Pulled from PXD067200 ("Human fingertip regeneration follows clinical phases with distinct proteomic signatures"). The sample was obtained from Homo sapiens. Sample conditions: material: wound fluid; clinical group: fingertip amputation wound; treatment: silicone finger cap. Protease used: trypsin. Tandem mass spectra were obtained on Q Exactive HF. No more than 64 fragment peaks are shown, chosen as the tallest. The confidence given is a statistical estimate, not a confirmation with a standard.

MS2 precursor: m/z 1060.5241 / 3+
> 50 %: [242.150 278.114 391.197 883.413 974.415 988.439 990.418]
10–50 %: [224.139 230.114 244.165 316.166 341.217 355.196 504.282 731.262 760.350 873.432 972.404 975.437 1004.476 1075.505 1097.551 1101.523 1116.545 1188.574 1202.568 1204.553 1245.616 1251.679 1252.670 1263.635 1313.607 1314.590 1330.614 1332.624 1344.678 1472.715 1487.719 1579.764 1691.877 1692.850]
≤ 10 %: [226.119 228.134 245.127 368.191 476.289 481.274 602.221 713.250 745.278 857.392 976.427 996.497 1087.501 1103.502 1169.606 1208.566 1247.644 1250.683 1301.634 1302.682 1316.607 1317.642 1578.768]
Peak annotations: none
Sequence: none found